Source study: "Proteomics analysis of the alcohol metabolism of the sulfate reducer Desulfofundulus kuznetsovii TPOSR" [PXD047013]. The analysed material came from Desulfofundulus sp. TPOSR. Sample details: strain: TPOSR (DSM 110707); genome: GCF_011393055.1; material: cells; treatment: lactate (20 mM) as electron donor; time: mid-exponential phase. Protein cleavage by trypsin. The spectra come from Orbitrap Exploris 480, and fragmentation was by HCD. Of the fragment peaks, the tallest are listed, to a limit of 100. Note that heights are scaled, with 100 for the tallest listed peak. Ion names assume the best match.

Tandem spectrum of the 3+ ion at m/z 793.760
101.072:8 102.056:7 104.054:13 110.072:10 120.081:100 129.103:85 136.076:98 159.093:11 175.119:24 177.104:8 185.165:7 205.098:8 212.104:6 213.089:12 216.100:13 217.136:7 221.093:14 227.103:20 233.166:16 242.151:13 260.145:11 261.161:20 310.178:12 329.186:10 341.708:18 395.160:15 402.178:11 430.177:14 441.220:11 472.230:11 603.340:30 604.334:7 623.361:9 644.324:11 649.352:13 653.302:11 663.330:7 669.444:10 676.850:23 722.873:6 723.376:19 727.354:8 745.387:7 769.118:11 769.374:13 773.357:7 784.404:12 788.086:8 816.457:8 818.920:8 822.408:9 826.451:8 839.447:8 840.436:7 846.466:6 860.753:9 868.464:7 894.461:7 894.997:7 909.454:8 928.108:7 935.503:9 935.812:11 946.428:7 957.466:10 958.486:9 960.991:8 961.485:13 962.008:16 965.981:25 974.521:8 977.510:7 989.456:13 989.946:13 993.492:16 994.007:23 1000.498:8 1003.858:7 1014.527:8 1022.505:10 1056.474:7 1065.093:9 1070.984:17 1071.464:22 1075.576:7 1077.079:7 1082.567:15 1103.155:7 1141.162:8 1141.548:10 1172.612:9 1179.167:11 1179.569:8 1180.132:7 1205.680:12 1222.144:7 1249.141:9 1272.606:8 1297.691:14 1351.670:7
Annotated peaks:
mz,ion
175.12,y_1 +R
669.44,y_6
1297.69,y_11
649.35,y_11^2
722.87,y_12^2 +F
216.10,b_2 +TN
329.19,b_3 +L
822.41,b_7
935.50,b_8 +L
1082.57,b_9 +F
960.99,b_16^2
788.09,precursor-NH3^3
102.06,imm(E)
104.05,imm(M)
120.08,imm(F)
136.08,imm(Y)
159.09,imm(W)
961.49,b_16^2 iso1
First choice: TNLMKAYLFPEWDTPIKVGR
Confidence: very likely, 90%
Formula: C111H171N27O29S; Calculated mass: 2378.2457 Da; Bond coverage: 8 of 19; Protein match: Glutamate synthase (NADPH/NADH) small chain (SAMN02745219_02206, A0A1M6I5E3); Location: 266-285; Measured neutral mass: 2378.258 Da; Residues whose order the peaks leave open: T1-N2, M4-Y7, P10-T14, P15-I16, K17-G19